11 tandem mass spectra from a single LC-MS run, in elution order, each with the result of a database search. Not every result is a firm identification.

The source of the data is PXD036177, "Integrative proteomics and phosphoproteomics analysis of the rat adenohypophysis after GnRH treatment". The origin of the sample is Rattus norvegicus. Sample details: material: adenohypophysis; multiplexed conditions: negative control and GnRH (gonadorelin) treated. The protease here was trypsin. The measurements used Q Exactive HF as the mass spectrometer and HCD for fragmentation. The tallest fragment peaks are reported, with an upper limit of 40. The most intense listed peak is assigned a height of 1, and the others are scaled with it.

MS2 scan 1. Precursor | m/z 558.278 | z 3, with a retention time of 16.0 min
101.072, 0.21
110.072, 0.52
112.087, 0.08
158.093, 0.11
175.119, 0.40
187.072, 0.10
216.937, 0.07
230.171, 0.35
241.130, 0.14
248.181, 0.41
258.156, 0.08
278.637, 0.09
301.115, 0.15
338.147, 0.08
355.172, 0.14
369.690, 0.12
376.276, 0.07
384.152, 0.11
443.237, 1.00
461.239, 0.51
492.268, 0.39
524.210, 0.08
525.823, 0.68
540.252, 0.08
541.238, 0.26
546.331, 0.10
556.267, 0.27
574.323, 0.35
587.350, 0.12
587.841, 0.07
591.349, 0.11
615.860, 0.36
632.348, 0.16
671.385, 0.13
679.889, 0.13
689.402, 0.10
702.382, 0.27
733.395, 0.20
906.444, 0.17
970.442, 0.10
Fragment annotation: 175.119 [y1] | 556.267 [y4] | 278.637 [y4(2+)] | 970.442 [y8] | 461.239 [b2] | 574.323 [b3] | 702.382 [b4] | 158.093 [y1-NH3] | 258.156 [y2-CH4SO] | 492.268 [y4-CH4SO] | 906.444 [y8-CH4SO] | 541.238 [y9-NH3(2+)] | 546.331 [a3] | 101.072 [imm(Q)] | 110.072 [imm(H)] | 112.087 [imm(R-NH3)] | 230.171 [whole tag]
Ranking:
- [TMT6plex]-AC[Carbamidomethyl]LQPTTDPHM[Oxidation]R via the M+1 peak - 45%
- [TMT6plex]-AC[Carbamidomethyl]LQPTTDP[Oxidation]HMR via the M+1 peak - 15%
- another sequence or form - 40%

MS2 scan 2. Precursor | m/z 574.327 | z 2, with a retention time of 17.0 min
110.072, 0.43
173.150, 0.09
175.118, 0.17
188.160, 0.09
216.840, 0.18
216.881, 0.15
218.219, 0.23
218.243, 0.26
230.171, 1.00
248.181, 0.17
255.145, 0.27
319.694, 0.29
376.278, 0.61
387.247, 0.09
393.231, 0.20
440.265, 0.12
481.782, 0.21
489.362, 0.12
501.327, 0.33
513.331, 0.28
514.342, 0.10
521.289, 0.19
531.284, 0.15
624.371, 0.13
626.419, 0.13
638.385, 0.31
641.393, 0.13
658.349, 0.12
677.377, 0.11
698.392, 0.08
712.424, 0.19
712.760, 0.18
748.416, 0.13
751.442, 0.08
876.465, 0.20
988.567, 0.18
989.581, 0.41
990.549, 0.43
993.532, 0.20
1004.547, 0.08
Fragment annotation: 175.118 [y1] | 698.392 [y7] | 521.289 [b3] | 677.377 [b5] | 748.416 [b6] | 876.465 [b7] | 255.145 [y2-NH3] | 230.171 [whole tag]
Ranking:
- [TMT6plex]-GYAVGAQPR - 90%
Chemical formula: C48[13C]4H83N14[15N]O14
Share of listed intensity explained: 24%
Taxon: Rattus norvegicus
Stretches of unproven order: G1-Y2, V4-G5

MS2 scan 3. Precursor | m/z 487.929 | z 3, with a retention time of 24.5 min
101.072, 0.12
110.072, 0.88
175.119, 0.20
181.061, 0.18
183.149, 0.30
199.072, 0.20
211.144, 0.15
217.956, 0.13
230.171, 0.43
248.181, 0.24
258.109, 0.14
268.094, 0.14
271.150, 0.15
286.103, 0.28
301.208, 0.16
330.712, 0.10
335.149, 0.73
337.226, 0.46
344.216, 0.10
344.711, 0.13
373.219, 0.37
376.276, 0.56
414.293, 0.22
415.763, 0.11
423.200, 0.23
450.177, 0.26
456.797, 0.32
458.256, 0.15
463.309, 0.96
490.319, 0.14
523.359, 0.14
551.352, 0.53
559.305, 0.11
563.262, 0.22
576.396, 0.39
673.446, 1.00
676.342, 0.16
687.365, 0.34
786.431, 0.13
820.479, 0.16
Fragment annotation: 175.119 [y1] | 335.149 [y2] | 450.177 [y3] | 563.262 [y4] | 676.342 [y5] | 344.216 [b1] | 458.256 [b2] | 559.305 [b3] | 687.365 [b4] | 786.431 [b5] | 101.072 [imm(Q)] | 230.171 [whole tag]
Ranking:
- [TMT6plex]-NNTQVLIN[Deamidated]C[Carbamidomethyl]R - 99%
Chemical formula: C57[13C]4H105N18[15N]O20S
Share of listed intensity explained: 25%
Taxon: Rattus norvegicus
Stretches of unproven order: none

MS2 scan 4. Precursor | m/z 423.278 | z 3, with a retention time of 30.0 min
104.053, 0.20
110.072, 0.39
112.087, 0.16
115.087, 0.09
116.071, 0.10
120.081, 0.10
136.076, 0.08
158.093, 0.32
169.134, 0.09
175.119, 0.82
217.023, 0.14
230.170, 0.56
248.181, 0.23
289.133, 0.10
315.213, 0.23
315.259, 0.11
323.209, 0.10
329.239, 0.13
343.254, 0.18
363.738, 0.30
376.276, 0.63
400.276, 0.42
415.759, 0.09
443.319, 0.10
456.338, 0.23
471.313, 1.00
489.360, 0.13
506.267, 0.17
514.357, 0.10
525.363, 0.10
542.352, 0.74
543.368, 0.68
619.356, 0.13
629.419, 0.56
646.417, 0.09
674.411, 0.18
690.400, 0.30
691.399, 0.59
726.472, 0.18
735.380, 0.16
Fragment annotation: 376.276 [y1] | 489.360 [y2] | 629.419 [y4] | 315.213 [y4(2+)] | 726.472 [y5] | 363.738 [y5(2+)] | 329.239 [b1] | 400.276 [b2] | 471.313 [b3] | 542.352 [b4] | 443.319 [a3] | 514.357 [a4] | 230.170 [whole tag]
Ranking:
- [TMT6plex]-VAAAPGT[Dehydrated]LK[TMT6plex] - 90%
Chemical formula: C53[13C]8H104N12[15N]2O14
Share of listed intensity explained: 46%
Stretches of unproven order: G6-T7

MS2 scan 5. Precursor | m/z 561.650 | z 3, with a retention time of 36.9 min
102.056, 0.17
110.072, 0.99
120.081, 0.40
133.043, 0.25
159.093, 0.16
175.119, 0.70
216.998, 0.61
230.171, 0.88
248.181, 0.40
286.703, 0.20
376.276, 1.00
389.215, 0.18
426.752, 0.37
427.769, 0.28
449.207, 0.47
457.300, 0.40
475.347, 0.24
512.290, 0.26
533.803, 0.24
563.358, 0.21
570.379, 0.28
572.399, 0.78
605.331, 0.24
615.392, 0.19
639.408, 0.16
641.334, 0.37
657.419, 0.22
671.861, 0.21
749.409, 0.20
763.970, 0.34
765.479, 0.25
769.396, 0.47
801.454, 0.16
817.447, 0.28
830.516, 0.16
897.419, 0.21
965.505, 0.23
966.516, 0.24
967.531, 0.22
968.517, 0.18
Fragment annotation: 376.276 [y1] | 475.347 [y2] | 572.399 [y3] | 286.703 [y3(2+)] | 897.419 [b5] | 449.207 [b5(2+)] | 110.072 [imm(H)] | 159.093 [imm(W)] | 230.171 [whole tag]
Ranking:
- [TMT6plex]-HN[Deamidated]NWDLTPVK[TMT6plex] - 15%
- [TMT6plex]-HNN[Deamidated]WDLTPVK[TMT6plex] - 15%
- another sequence or form - 70%

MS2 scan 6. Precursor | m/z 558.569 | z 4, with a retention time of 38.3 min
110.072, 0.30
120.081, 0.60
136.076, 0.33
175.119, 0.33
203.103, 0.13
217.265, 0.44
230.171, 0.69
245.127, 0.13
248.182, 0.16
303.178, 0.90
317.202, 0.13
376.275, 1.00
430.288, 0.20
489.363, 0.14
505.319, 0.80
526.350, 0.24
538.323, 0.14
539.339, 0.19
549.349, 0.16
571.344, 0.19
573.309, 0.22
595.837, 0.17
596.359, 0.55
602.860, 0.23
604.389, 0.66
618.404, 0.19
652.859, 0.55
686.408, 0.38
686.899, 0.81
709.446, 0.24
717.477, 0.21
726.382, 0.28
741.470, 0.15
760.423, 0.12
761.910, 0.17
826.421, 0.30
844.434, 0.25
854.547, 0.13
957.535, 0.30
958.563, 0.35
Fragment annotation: 376.275 [y1] | 539.339 [y2] | 596.359 [y3] | 709.446 [y4] | 317.202 [b1] | 538.323 [b5(2+)] | 595.837 [b6(2+)] | 652.859 [b7(2+)] | 726.382 [b8(2+)] | 761.910 [b9(2+)] | 120.081 [imm(F)] | 136.076 [imm(Y)] | 230.171 [whole tag]
Ranking:
- [TMT6plex]-SK[TMT6plex]LC[Carbamidomethyl]QN[Deamidated]NFALGYK[TMT6plex] - 80%
- [TMT6plex]-SK[TMT6plex]LC[Carbamidomethyl]QNN[Deamidated]FALGYK[TMT6plex] - 15%
Taxon: Rattus norvegicus

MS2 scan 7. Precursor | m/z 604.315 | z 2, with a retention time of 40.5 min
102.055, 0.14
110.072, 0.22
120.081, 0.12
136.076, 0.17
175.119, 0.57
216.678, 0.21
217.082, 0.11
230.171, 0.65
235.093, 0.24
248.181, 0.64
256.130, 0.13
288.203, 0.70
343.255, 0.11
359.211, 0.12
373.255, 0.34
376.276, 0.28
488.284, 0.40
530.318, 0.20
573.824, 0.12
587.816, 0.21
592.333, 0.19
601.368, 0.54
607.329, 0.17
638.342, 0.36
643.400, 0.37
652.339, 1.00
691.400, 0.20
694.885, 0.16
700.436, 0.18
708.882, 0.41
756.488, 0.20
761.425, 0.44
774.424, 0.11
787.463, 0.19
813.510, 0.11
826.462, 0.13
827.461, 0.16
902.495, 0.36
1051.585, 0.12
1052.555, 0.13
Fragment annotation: 235.093 [y2] | 530.318 [b3] | 643.400 [b4] | 756.488 [b5] | 813.510 [b6] | 217.082 [y2-H2O] | 230.171 [whole tag]
Ranking:
- [TMT6plex]-VNSILGC[Carbamidomethyl]SQ[Deamidated] - 80%
- another sequence or form - 20%

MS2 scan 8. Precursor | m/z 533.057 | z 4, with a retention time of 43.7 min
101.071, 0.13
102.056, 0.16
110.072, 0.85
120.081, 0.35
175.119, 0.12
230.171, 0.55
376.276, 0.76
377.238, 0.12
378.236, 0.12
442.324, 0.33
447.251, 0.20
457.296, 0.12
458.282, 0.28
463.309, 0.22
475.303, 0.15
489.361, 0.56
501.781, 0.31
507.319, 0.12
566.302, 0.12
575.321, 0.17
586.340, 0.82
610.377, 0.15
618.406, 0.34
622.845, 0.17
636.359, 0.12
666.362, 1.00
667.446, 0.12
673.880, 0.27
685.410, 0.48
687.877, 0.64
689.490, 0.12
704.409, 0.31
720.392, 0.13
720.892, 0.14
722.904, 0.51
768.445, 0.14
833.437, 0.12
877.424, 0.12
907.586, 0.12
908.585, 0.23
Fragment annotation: 376.276 [y1] | 489.361 [y2] | 618.406 [y3] | 378.236 [y4(2+)] | 566.302 [y7(2+)] | 622.845 [y8(2+)] | 666.362 [y9(2+)] | 722.904 [y10(2+)] | 458.282 [b2] | 586.340 [b3] | 685.410 [b4] | 101.071 [imm(Q)] | 102.056 [imm(E)] | 110.072 [imm(H)] | 230.171 [whole tag]
Ranking:
- [TMT6plex]-VEQVLSLEPQHELK[TMT6plex] and a sodium ion in place of a proton (+21.982 Da), position not fixed by the fragments - 90%
Taxon: Rattus norvegicus

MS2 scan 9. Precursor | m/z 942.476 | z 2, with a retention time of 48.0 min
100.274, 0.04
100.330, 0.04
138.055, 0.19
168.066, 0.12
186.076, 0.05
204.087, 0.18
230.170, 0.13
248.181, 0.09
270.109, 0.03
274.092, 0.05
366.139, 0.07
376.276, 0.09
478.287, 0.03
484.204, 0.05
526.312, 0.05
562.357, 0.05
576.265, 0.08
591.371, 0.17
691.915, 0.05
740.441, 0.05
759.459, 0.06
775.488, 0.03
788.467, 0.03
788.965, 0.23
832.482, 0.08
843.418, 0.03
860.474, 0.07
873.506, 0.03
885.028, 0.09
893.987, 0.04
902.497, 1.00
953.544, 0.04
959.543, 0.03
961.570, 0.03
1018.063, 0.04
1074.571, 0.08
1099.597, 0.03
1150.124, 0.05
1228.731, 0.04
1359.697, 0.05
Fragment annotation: 478.287 [b2] | 591.371 [b3] | 860.474 [b6] | 959.543 [b7] | 1074.571 [b8] | 1359.697 [b11] | 832.482 [a6] | 230.170 [whole tag]
Ranking:
- [TMT6plex]-FTLPGDVDLDGITYE - 80%
- another sequence or form - 20%

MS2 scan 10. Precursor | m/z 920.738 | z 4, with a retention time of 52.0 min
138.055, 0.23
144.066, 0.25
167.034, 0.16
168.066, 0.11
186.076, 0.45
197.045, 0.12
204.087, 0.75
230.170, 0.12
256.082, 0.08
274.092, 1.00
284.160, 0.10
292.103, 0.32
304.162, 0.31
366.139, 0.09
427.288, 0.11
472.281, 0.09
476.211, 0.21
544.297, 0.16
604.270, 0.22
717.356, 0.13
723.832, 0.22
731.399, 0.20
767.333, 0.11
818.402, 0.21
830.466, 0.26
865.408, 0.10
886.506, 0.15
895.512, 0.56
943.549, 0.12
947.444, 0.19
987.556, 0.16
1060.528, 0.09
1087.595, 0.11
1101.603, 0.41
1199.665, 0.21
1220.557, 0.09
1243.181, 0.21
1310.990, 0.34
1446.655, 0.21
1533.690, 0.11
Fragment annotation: 731.399 [y12(2+)] | 1087.595 [b8] | 544.297 [b8(2+)] | 230.170 [whole tag]
Ranking:
- [TMT6plex]-GHHVAQLDPLGILDADLDSSVPADIISSTDK[TMT6plex], carrying a sodium ion in place of a proton (+21.982 Da) at an undetermined site - 30%
- another sequence or form - 70%

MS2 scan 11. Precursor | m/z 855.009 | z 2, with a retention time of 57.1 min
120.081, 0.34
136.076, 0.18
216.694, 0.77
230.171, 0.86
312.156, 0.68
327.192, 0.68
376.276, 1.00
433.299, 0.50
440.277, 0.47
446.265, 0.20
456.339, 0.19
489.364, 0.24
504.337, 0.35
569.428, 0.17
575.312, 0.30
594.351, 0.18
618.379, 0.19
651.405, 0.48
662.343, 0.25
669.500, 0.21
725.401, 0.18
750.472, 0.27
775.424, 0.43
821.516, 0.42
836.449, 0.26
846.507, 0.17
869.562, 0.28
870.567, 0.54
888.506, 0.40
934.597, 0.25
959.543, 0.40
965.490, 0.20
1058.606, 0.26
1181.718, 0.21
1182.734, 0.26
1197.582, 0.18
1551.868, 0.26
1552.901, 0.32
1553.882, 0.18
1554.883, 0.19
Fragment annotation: 376.276 [y1] | 504.337 [y2] | 651.405 [y3] | 750.472 [y4] | 821.516 [y5] | 934.597 [y6] | 446.265 [b2] | 575.312 [b3] | 662.343 [b4] | 775.424 [b5] | 888.506 [b6] | 959.543 [b7] | 1058.606 [b8] | 846.507 [parent-NH3(2+)] | 120.081 [imm(F)] | 230.171 [whole tag]
Ranking:
- [TMT6plex]-CIESLIAVFQK[TMT6plex] - 99%
Chemical formula: C73[13C]8H135N15[15N]2O20S
Share of listed intensity explained: 46%
Stretches of unproven order: C1-I2